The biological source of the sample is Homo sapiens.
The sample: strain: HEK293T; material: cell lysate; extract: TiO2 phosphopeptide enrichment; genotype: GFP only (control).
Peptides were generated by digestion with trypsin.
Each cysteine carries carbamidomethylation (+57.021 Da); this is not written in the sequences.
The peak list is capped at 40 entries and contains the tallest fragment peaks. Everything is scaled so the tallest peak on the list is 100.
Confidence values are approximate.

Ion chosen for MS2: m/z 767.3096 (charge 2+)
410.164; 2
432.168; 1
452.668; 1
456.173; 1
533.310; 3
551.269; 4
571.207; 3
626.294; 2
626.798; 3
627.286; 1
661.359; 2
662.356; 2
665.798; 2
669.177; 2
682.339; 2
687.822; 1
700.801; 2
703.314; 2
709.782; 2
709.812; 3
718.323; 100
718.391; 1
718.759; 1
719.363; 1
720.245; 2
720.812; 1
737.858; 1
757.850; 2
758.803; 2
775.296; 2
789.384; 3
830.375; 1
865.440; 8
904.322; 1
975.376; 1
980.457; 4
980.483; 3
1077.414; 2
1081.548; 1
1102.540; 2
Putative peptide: DS(+79.97)DGVDGFEAEGKK
Posterior probability: 99%
Modifications: phosphorylation on S2; Elemental formula: C60H93N16O29P; Explained intensity: 73%; Source protein: Zinc finger RNA-binding protein (ZFR, Q96KR1); Organism: Homo sapiens; Neutral mass: 1532.605 Da; Residues whose order the peaks leave open: D3-V5, G7-F8, E9-K14
Interpreted peaks:
410.164; 2 (n/a)
432.168; 1 (n/a)
452.668; 1 (n/a)
456.173; 1 (b5-H3PO4)
533.310; 3 (n/a)
551.269; 4 (n/a)
571.207; 3 (b6-H3PO4)
626.294; 2 (y12++)
626.798; 3 (y12++ isotope)
627.286; 1 (n/a)
661.359; 2 (y6)
662.356; 2 (n/a)
665.798; 2 (n/a)
669.177; 2 (b6)
682.339; 2 (n/a)
687.822; 1 (n/a)
700.801; 2 (y13-H2O++)
703.314; 2 (n/a)
709.782; 2 (y13++)
709.812; 3 (n/a)
718.323; 100 (p-H3PO4++)
718.391; 1 (n/a)
718.759; 1 (n/a)
719.363; 1 (n/a)
720.245; 2 (n/a)
720.812; 1 (n/a)
737.858; 1 (n/a)
757.850; 2 (n/a)
758.803; 2 (p-NH3++)
775.296; 2 (b8-H3PO4)
789.384; 3 (n/a)
830.375; 1 (n/a)
865.440; 8 (y8)
904.322; 1 (b9-H3PO4)
975.376; 1 (b10-H3PO4)
980.457; 4 (y9)
980.483; 3 (n/a)
1077.414; 2 (n/a)
1081.548; 1 (n/a)
1102.540; 2 (n/a)